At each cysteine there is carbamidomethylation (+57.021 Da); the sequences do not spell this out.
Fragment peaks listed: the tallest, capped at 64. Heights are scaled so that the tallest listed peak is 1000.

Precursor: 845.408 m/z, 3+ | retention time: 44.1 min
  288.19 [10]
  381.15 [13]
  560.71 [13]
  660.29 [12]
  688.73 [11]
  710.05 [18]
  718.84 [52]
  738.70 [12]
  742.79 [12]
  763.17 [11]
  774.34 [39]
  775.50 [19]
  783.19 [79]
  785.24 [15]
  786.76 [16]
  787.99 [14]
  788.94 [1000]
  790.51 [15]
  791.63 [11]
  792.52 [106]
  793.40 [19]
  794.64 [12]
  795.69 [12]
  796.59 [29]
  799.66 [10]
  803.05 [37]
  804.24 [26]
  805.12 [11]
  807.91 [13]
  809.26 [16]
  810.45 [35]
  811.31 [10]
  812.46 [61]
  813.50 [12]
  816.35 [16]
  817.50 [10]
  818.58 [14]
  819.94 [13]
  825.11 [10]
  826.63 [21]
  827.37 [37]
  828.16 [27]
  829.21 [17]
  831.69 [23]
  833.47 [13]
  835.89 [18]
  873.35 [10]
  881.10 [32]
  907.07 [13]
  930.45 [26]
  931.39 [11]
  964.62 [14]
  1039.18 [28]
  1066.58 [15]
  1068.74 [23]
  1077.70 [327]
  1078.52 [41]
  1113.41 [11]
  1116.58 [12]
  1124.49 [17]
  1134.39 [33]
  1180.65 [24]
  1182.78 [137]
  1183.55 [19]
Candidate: VAPLPEDRPAEDGAGEGVNEQDLR
Match probability: 0.99
Modified residues: none
Elemental formula: C105H168N32O41
Bonds covered: 8 of 23
Neutral mass: 2533.202 Da
Residues whose order the peaks leave open: P5-E16, N19-L23
Fragment ions:
  288.19 [10] ?
  381.15 [13] ?
  560.71 [13] ?
  660.29 [12] ?
  688.73 [11] ?
  710.05 [18] ?
  718.84 [52] y20^3
  738.70 [12] ?
  742.79 [12] ?
  763.17 [11] ?
  774.34 [39] y6
  775.50 [19] y6 iso1
  783.19 [79] ?
  785.24 [15] ?
  786.76 [16] ?
  787.99 [14] ?
  788.94 [1000] y22^3
  790.51 [15] ?
  791.63 [11] ?
  792.52 [106] ?
  793.40 [19] ?
  794.64 [12] ?
  795.69 [12] ?
  796.59 [29] ?
  799.66 [10] ?
  803.05 [37] b16^2
  804.24 [26] ?
  805.12 [11] ?
  807.91 [13] ?
  809.26 [16] ?
  810.45 [35] ?
  811.31 [10] ?
  812.46 [61] y23^3
  813.50 [12] ?
  816.35 [16] ?
  817.50 [10] ?
  818.58 [14] ?
  819.94 [13] ?
  825.11 [10] ?
  826.63 [21] ?
  827.37 [37] ?
  828.16 [27] ?
  829.21 [17] ?
  831.69 [23] b17^2
  833.47 [13] ?
  835.89 [18] ?
  873.35 [10] ?
  881.10 [32] b18^2
  907.07 [13] ?
  930.45 [26] y8
  931.39 [11] y8 iso1
  964.62 [14] ?
  1039.18 [28] ?
  1066.58 [15] ?
  1068.74 [23] ?
  1077.70 [327] y20^2
  1078.52 [41] ?
  1113.41 [11] ?
  1116.58 [12] ?
  1124.49 [17] ?
  1134.39 [33] y21^2
  1180.65 [24] b23^2
  1182.78 [137] y22^2
  1183.55 [19] ?

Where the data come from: The peptides result from digestion with trypsin. Fragmentation: CID. Fragments were measured at unit resolution, so match them within 0.5 m/z.